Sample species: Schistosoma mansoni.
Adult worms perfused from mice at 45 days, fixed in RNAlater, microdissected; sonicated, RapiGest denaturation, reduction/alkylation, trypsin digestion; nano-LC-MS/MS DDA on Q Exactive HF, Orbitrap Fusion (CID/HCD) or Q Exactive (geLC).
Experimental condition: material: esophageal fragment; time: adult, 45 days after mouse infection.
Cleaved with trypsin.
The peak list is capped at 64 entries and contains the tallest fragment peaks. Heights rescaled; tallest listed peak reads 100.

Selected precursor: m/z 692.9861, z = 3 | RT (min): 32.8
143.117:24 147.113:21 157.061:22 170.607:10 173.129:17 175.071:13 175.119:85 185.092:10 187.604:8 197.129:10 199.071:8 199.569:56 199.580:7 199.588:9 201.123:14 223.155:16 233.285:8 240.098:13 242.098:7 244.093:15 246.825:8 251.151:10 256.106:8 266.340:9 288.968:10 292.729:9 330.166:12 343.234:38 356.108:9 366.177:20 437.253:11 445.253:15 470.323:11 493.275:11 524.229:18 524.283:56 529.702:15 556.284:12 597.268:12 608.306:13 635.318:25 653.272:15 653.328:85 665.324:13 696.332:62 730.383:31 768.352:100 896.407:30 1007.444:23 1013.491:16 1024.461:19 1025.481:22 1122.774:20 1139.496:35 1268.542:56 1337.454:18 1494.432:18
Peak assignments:
175.119 → y1+
437.253 → y3+
524.283 → y4+
653.328 → y5+
768.352 → y6+
896.407 → y7+
1024.461 → y8+
1139.496 → y9+
1268.542 → y10+
696.332 → b6+
635.318 → y5-H2O+
1007.444 → y8-NH3+
175.071 → a2+
223.155 → int(LH-CO)
244.093 → int(DQ)
251.151 → int(LH)
366.177 → int(DLH)
493.275 → int(LHIE)
Best hit: SDKDLHIEDQQDESYVR
Posterior probability: 99%
Chemical formula: C86H133N25O35; Theoretical neutral mass: 2075.9396 Da; Mass error: -1.5 ppm; Matched intensity: 53%; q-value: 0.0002; Measured neutral mass: 2075.936 Da; Order taken from the database: S1-H6, Y15-V16